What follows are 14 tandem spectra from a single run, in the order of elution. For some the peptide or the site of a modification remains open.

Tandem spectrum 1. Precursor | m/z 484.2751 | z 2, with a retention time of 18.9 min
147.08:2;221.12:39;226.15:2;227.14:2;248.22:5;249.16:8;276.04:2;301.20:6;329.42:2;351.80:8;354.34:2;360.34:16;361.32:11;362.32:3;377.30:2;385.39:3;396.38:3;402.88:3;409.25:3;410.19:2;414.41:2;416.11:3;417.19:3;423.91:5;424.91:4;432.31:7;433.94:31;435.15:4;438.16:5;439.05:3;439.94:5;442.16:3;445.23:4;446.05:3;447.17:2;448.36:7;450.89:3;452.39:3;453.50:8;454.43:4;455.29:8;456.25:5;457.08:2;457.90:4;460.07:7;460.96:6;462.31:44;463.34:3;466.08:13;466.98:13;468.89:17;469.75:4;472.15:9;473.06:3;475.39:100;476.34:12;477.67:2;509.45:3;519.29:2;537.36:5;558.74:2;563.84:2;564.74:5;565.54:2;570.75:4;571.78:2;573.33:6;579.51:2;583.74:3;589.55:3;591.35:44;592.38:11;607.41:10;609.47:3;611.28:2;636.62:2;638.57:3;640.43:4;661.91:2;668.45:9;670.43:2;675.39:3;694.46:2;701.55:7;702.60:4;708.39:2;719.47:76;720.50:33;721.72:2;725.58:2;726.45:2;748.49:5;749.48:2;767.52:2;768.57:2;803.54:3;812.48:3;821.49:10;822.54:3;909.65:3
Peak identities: 147.08 y1 | 248.22 y2 | 361.32 y3 | 591.35 y5 | 719.47 y6 | 433.94 y7²⁺ | 249.16 b2 | 377.30 b3 | 607.41 b5 | 821.49 b7 | 573.33 y5-H2O | 803.54 b7-H2O | 221.12 a2 | 360.34 y6²⁺ or b3-NH3 | 475.39 precursor-H2O²⁺ | 362.32 y3 iso1 | 592.38 y5 iso1 | 822.54 b7 iso1
Call: TFKTELTK 99%

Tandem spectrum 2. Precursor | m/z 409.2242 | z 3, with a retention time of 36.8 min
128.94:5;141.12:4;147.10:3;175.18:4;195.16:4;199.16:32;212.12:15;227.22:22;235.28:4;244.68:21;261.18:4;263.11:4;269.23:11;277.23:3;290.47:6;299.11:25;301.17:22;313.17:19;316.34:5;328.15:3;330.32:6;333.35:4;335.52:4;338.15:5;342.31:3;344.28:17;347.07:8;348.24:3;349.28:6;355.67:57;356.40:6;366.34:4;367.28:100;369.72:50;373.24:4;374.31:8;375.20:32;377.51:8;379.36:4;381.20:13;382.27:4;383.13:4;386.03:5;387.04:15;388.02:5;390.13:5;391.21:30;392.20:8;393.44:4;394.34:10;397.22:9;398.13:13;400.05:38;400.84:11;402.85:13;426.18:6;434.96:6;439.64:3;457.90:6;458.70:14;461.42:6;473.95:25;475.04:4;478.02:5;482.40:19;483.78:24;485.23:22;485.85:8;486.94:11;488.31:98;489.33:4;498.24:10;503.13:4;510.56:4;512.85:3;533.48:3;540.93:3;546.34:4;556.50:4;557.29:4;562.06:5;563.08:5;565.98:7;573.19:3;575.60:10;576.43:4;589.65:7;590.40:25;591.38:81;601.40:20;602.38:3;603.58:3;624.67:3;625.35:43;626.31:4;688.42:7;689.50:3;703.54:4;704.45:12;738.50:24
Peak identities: 147.10 y1 | 261.18 y2 | 375.20 y3 | 488.31 y4 | 244.68 y4²⁺ | 601.40 y5 | 301.17 y5²⁺ | 625.35 b5 | 313.17 b5²⁺ | 738.50 b6 | 369.72 b6²⁺ | 489.33 y4 iso1 | 602.38 y5 iso1 | 626.31 b5 iso1
Call: YKDAFIINNK 98%

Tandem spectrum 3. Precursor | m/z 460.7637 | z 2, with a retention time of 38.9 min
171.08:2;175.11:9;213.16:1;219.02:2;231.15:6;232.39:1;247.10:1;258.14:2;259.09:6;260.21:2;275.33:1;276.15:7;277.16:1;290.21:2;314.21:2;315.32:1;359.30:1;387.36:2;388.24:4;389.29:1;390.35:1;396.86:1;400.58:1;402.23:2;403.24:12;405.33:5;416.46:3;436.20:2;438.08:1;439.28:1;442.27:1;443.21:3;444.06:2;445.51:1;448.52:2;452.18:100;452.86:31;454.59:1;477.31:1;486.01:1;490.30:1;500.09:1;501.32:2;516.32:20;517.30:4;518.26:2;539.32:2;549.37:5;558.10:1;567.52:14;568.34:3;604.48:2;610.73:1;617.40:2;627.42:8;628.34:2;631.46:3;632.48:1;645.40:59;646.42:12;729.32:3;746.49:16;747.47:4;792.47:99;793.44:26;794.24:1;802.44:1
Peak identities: 175.11 y1 | 403.24 y3 | 516.32 y4 | 645.40 y5 | 792.47 y6 | 276.15 b2 | 405.33 b3 | 631.46 b5 | 746.49 b6 | 627.42 y5-H2O | 258.14 b2-H2O | 259.09 b2-NH3 | 387.36 b3-H2O | 388.24 b3-NH3 | 729.32 b6-NH3 | 452.18 precursor-H2O²⁺ | 389.29 b3-NH3 iso1 | 517.30 y4 iso1 | 632.48 b5 iso1 | 646.42 y5 iso1 | 747.47 b6 iso1 | 793.44 y6 iso1
Call: KFEIIDR 99%

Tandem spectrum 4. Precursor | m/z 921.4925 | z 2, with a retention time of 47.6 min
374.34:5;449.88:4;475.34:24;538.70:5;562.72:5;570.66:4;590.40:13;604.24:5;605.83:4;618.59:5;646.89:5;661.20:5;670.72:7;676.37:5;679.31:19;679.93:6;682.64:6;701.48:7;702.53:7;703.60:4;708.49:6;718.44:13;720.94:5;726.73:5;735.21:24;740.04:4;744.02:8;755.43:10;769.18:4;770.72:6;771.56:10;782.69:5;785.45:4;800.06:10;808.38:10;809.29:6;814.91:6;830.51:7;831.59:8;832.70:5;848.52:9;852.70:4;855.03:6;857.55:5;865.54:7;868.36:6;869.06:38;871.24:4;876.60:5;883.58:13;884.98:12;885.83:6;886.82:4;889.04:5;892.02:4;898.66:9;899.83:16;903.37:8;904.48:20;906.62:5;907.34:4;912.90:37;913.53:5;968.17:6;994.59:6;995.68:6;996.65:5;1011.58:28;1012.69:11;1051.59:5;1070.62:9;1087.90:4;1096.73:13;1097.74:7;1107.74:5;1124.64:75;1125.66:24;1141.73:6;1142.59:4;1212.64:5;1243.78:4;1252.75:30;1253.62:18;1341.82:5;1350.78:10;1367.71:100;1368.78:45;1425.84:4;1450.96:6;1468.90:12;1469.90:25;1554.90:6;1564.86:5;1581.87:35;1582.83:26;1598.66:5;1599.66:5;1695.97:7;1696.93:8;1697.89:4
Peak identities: 374.34 y3 | 475.34 y4 | 590.40 y5 | 718.44 y6 | 831.59 y7 | 1243.78 y10 | 679.31 y11²⁺ | 744.02 y12²⁺ | 808.38 y13²⁺ | 755.43 b6 | 883.58 b7 | 1011.58 b8 | 1124.64 b9 | 1252.75 b10 | 1367.71 b11 | 1468.90 b12 | 1581.87 b13 | 1695.97 b14 | 848.52 b14²⁺ | 701.48 y6-NH3 | 1070.62 y9-NH3 | 865.54 b7-H2O | 994.59 b8-NH3 | 1350.78 b11-NH3 | 1564.86 b13-NH3 | 735.21 b12²⁺ or y12-H2O²⁺ | 912.90 precursor-H2O²⁺ | 832.70 y7 iso1 | 1012.69 b8 iso1 | 1125.66 b9 iso1 | 1253.62 b10 iso1 | 1368.78 b11 iso1 | 1582.83 b13 iso1 | 1696.93 b14 iso1
Call: IIEENRQQIQDTLNK 99%

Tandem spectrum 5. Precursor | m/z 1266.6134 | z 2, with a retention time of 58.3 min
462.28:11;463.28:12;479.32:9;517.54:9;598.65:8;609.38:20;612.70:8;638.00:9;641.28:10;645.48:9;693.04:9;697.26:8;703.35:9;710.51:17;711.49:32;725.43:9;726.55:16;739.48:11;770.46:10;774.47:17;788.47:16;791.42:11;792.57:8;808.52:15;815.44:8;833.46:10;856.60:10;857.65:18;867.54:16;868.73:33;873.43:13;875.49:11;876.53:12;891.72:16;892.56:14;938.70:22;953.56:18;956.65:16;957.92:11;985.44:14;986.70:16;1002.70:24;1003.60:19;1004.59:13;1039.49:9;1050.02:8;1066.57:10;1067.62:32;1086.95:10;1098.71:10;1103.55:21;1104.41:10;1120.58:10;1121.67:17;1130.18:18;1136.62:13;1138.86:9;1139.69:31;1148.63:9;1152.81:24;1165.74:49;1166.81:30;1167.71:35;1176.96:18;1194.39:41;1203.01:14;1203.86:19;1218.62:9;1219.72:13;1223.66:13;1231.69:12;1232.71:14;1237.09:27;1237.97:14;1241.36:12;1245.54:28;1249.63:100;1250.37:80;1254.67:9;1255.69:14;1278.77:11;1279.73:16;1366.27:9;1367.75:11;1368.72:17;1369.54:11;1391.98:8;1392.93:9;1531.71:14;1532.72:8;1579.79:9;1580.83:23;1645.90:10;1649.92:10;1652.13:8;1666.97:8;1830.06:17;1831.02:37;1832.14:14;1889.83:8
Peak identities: 517.54 y4 | 645.48 y5 | 774.47 y6 | 1002.70 y8 | 1165.74 y9 | 1278.77 y10 | 1391.98 y11 | 1579.79 y13 | 1666.97 y14 | 1830.06 y15 | 703.35 b6 | 953.56 b8 | 1254.67 b11 | 1367.75 b12 | 1148.63 y9-NH3 | 1003.60 y8 iso1 | 1166.81 y9 iso1 | 1392.93 y11 iso1
Call: TKNDEDYSSTILYNNEKELQK 90%

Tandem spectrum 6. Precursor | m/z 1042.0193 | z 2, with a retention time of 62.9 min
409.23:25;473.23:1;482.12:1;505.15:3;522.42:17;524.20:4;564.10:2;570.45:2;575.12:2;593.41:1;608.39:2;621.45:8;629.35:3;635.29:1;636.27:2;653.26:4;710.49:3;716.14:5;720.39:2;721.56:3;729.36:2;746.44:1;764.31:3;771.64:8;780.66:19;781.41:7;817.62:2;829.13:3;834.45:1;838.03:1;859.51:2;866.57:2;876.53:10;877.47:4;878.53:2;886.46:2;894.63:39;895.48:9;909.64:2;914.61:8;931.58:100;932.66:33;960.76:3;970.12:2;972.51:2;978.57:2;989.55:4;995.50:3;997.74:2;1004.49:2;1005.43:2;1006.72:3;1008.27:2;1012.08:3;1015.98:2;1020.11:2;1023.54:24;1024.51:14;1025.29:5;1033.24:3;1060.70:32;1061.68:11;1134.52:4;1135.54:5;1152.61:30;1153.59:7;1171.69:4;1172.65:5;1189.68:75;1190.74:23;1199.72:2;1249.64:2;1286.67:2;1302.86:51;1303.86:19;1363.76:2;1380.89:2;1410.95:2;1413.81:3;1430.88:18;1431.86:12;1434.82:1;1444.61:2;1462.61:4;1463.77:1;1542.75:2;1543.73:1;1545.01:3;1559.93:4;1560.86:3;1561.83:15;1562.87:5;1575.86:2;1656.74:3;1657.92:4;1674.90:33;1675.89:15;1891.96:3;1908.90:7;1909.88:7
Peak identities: 522.42 y4 | 621.45 y5 | 931.58 y8 | 1060.70 y9 | 1189.68 y10 | 1302.86 y11 | 1430.88 y12 | 716.14 y12²⁺ | 1559.93 y13 | 780.66 y13²⁺ | 960.76 y16²⁺ | 524.20 b4 | 653.26 b5 | 781.41 b6 | 894.63 b7 | 1023.54 b8 | 1152.61 b9 | 1249.64 b10 | 1462.61 b12 | 1561.83 b13 | 1908.90 b16 | 817.62 y7-NH3 | 914.61 y8-NH3 | 1171.69 y10-H2O | 1172.65 y10-NH3 | 1413.81 y12-NH3 | 636.27 b5-NH3 | 764.31 b6-NH3 | 876.53 b7-H2O | 1134.52 b9-H2O | 1135.54 b9-NH3 | 1891.96 b16-NH3 | 995.50 a8 | 409.23 b3 or y3 | 1674.90 y14 or b14 | 1033.24 precursor-H2O²⁺ | 895.48 b7 iso1 | 932.66 y8 iso1 | 1024.51 b8 iso1 | 1061.68 y9 iso1 | 1153.59 b9 iso1 | 1190.74 y10 iso1 | 1303.86 y11 iso1 | 1431.86 y12 iso1 | 1463.77 b12 iso1 | 1560.86 y13 iso1 | 1562.87 b13 iso1 | 1909.88 b16 iso1
Call: YMNDEKIEEPNVVLPHR 99%

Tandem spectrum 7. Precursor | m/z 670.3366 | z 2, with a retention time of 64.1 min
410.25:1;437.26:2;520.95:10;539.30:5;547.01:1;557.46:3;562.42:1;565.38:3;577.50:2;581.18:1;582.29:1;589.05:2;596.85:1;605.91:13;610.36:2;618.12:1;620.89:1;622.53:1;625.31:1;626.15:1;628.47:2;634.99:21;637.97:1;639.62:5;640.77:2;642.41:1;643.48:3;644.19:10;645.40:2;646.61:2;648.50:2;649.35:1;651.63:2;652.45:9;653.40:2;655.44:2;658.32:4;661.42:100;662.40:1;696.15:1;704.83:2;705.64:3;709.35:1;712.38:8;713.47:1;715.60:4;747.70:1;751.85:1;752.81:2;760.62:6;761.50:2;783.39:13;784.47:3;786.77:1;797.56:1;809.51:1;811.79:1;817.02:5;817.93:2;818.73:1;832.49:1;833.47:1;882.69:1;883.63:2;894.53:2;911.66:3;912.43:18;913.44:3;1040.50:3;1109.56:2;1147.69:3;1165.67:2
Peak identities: 437.26 y3 | 565.38 y4 | 712.38 y5 | 783.39 y6 | 912.43 y7 | 1040.50 y8 | 520.95 y8²⁺ | 605.91 y10²⁺ | 557.46 b5 | 628.47 b6 | 539.30 b5-H2O | 610.36 b6-H2O | 1147.69 b10-H2O | 661.42 precursor-H2O²⁺ | 713.47 y5 iso1 | 784.47 y6 iso1 | 913.44 y7 iso1
Call: EGIKEAFQFDR 99%

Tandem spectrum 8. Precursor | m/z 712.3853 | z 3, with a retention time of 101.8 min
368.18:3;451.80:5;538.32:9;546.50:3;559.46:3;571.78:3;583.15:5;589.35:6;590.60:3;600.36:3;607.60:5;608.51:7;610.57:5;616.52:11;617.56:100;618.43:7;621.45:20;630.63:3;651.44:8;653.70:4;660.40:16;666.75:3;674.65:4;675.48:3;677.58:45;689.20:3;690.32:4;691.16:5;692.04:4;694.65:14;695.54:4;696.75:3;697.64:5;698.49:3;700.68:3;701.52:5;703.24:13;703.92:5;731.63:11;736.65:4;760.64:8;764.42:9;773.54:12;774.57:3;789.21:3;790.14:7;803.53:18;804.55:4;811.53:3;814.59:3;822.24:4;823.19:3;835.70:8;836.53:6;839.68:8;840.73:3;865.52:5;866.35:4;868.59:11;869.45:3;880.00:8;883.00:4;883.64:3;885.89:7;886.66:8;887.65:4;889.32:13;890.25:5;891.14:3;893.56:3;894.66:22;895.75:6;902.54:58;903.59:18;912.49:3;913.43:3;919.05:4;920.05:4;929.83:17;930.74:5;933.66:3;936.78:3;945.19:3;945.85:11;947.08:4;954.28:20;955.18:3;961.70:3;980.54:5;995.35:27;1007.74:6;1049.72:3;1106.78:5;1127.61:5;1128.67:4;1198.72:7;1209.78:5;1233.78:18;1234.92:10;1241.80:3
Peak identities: 559.46 y5 | 616.52 y6 | 894.66 y8 | 1007.74 y9 | 1233.78 y11 | 617.56 y11²⁺ | 546.50 b4 | 803.53 b6 | 902.54 b7 | 1241.80 b10 | 621.45 b10²⁺ | 703.24 b11²⁺ | 760.64 b12²⁺ | 889.32 b15²⁺ | 945.85 b16²⁺ | 995.35 b17²⁺ | 880.00 b15-H2O²⁺ | 731.63 y7 or y13²⁺ | 804.55 b6 iso1 | 895.75 y8 iso1 | 903.59 b7 iso1 | 1234.92 y11 iso1
Call: RLFEQEVPEIYDGTVIVK 99%

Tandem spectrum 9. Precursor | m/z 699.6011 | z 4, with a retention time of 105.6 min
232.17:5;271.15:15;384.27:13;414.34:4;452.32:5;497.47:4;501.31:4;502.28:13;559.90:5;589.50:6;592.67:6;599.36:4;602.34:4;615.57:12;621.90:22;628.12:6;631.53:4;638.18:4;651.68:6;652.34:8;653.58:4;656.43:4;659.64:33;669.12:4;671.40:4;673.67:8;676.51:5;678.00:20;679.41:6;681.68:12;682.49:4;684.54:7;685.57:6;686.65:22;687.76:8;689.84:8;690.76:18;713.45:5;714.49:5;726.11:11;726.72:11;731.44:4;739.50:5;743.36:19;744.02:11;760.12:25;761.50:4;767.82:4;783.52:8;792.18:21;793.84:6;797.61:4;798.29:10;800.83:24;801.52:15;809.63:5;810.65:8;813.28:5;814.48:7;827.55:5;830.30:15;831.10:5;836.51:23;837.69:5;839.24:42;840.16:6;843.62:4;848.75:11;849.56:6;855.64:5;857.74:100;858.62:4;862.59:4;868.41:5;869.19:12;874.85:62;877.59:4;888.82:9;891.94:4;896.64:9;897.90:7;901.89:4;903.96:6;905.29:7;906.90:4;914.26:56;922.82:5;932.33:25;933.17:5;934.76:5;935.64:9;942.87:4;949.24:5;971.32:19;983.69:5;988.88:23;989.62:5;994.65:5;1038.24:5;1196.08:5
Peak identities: 232.17 y2 | 731.44 y13²⁺ | 888.82 y17²⁺ | 932.33 y18²⁺ | 621.90 y18³⁺ | 988.88 y19²⁺ | 659.64 y19³⁺ | 726.11 y21³⁺ | 801.52 y15-H2O²⁺ | 760.12 y14²⁺ or y22³⁺ | 839.24 y16²⁺ or y7 | 874.85 y25³⁺ or b26³⁺
Call: SSDDNTTVLSVGTGGHTLTLHLLEDGR 99%

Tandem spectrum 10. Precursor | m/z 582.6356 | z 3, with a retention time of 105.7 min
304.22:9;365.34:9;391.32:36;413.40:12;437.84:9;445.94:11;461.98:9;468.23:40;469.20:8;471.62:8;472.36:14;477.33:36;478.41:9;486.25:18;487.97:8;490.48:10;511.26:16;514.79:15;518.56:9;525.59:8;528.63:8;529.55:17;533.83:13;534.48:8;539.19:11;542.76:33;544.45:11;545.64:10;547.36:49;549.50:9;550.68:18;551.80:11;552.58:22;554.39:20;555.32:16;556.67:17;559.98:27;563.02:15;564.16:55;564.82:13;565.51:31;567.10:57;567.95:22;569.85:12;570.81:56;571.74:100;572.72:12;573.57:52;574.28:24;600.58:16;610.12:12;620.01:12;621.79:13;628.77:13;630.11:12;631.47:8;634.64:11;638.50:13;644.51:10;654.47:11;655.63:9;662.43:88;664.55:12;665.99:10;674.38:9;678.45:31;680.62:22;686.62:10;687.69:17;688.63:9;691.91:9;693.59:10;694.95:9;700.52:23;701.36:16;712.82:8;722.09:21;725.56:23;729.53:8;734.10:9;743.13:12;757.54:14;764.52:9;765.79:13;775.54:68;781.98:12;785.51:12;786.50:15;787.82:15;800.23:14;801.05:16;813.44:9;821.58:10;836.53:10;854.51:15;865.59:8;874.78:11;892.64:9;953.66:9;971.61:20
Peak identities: 304.22 y2 | 391.32 y3 | 547.36 y5 | 662.43 y6 | 775.54 y7 | 437.84 y8²⁺ | 785.51 b7 | 971.61 b9 | 542.76 b10²⁺ | 600.58 b11²⁺ | 678.45 b13²⁺ | 722.09 b14²⁺ | 786.50 b15²⁺ | 477.33 b9-H2O²⁺ | 472.36 y4-H2O or y9-H2O²⁺
Call: EGKIDIESVLDGVSER 99%

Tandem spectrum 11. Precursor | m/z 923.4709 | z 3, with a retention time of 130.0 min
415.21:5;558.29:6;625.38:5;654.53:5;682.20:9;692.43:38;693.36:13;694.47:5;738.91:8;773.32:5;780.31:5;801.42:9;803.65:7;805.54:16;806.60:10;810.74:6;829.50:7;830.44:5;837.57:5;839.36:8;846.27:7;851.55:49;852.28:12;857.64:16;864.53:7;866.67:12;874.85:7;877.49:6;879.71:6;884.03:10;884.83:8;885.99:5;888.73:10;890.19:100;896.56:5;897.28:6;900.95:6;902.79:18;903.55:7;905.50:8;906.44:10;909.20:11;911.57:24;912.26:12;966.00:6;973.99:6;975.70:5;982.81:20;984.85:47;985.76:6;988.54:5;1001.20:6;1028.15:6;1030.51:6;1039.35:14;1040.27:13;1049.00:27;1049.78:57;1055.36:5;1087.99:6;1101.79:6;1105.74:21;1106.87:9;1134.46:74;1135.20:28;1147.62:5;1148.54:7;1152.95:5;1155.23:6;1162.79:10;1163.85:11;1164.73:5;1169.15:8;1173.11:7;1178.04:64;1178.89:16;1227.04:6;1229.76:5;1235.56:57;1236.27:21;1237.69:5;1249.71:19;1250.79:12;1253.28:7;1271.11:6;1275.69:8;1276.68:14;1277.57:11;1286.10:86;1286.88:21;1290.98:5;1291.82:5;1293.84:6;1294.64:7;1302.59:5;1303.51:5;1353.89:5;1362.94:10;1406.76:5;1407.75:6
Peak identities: 692.43 y6 | 805.54 y7 | 1162.79 y10 | 1249.71 y11 | 1362.94 y12 | 682.20 y12²⁺ | 984.85 y17²⁺ | 1049.00 y18²⁺ | 1105.74 y19²⁺ | 1134.46 y20²⁺ | 1178.04 y21²⁺ | 1235.56 y22²⁺ | 1286.10 y23²⁺ | 857.64 y23³⁺ | 890.19 y24³⁺ | 415.21 b4 | 801.42 b8 | 1406.76 b13 | 982.81 b18²⁺ | 1039.35 b19²⁺ | 1276.68 y23-H2O²⁺ | 693.36 y6 iso1 | 806.60 y7 iso1 | 1250.79 y11 iso1
Call: TPTDSGLEEYAEILSNKDIPFTTVK 99%

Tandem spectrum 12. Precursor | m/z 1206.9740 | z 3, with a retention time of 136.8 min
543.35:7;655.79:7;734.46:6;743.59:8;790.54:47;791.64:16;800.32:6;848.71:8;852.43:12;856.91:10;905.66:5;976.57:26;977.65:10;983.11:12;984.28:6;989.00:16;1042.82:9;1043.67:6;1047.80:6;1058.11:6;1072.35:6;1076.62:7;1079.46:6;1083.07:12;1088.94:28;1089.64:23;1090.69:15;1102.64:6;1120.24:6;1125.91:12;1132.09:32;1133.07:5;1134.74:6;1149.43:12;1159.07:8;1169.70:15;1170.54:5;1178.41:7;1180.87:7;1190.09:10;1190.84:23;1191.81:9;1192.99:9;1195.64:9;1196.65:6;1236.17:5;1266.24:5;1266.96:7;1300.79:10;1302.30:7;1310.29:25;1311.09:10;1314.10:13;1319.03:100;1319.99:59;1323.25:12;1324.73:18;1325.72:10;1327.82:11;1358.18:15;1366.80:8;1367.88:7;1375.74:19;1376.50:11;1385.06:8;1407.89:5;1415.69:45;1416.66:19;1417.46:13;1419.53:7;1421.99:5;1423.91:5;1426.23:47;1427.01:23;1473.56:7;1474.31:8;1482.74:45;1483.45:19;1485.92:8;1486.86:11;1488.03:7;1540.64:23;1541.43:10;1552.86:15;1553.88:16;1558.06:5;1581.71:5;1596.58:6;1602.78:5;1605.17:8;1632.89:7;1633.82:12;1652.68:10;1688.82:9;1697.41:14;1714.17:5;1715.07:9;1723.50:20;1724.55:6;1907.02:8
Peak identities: 790.54 y7 | 976.57 y9 | 1089.64 y10 | 1190.84 y11 | 1327.82 y12 | 1485.92 y14 | 743.59 y14²⁺ | 856.91 y16²⁺ | 1042.82 y19²⁺ | 1149.43 y21²⁺ | 1319.03 y24²⁺ | 1426.23 y26²⁺ | 1482.74 y27²⁺ | 1088.94 y30³⁺ | 1169.70 y32³⁺ | 1907.02 b17 | 1358.18 b25²⁺ | 1415.69 b26²⁺ | 852.43 b8-H2O | 791.64 y7 iso1 | 977.65 y9 iso1 | 1090.69 y10 iso1 | 1191.81 y11 iso1
Call: ILEGQDITLPELGRELENITGHTIADSTGEIKR 99%

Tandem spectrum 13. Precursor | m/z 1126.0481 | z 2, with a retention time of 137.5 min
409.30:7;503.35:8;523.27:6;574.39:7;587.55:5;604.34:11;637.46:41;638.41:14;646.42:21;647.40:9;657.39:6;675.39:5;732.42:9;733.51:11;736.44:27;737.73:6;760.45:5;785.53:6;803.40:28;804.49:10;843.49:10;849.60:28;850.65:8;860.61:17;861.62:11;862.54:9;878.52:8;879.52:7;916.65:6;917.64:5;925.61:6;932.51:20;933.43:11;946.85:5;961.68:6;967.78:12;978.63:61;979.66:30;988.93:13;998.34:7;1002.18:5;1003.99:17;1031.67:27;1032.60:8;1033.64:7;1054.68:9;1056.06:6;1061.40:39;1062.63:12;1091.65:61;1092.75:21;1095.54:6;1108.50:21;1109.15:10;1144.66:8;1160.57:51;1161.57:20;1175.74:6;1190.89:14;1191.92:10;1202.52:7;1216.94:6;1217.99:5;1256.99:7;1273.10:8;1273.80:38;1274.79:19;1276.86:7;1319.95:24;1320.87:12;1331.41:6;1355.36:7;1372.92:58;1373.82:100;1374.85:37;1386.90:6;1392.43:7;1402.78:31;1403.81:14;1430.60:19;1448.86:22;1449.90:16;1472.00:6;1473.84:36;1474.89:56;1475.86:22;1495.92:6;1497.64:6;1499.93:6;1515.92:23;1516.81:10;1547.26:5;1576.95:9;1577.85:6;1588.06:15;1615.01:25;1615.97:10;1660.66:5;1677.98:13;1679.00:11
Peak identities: 604.34 y5 | 732.42 y6 | 803.40 y7 | 916.65 y8 | 1031.67 y9 | 1144.66 y10 | 1372.92 y12 | 1473.84 y13 | 737.73 y13²⁺ | 1061.40 y18²⁺ | 878.52 b7 | 785.53 y7-H2O | 646.42 b5-H2O | 760.45 b6-NH3 | 860.61 b7-H2O | 1202.52 b10-NH3 | 804.49 y7 iso1 | 1032.60 y9 iso1
Call: EQYNEITPMLDLAQDLSNR with an M+1 precursor 80%

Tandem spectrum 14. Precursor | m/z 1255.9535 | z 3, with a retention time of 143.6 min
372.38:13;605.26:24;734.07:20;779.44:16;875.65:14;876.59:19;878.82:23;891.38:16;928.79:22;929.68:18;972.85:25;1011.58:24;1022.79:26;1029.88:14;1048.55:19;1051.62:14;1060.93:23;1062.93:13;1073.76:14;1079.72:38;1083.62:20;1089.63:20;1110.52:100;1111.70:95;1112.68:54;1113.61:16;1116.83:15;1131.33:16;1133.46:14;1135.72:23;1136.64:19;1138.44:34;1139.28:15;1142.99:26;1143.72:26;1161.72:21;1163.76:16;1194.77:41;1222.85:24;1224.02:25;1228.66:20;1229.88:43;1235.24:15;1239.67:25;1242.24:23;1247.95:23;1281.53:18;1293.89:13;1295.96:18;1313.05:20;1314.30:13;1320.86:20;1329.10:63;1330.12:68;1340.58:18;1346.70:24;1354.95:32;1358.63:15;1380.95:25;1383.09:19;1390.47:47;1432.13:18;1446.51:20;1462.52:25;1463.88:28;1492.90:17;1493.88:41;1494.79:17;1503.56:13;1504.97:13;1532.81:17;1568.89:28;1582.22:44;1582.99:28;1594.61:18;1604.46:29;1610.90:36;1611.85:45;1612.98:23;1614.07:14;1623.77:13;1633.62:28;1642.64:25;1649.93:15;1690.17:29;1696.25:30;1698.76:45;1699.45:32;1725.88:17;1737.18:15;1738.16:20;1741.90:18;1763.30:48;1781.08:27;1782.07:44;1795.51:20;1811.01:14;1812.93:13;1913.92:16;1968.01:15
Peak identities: 372.38 y3 | 875.65 y7 | 1222.85 y10 | 1610.90 y14 | 1781.08 y16 | 891.38 y16²⁺ | 1194.77 y21²⁺ | 1224.02 y22²⁺ | 1329.10 y24²⁺ | 1737.18 y31²⁺ | 605.26 b5 | 1011.58 b8 | 1110.52 b9 | 1320.86 b11 | 1492.90 b13 | 1446.51 b26²⁺ | 1503.56 b27²⁺ | 1725.88 a15 | 1380.95 y12 or b25-H2O²⁺
Call: RHPVDVC(cam)FVPIGDNFTMGIDDASYAINEFIKPK 99%

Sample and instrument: The analysed material came from Staphylococcus aureus subsp. aureus str. Newman. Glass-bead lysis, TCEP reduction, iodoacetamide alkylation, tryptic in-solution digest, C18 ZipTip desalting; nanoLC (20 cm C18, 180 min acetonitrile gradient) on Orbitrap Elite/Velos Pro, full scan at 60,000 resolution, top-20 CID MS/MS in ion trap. Recorded for this sample: strain: Newman; material: cells; medium: chemically defined medium without methionine; treatment: methionine addition after methionine deprivation; dose: 10 mM methionine; time: 240 min after methionine addition; method: Orbitrap Elite, label-free. The sample was digested using trypsin. Fragmentation used: CID. MS2 resolution: low (0.5 m/z tolerance).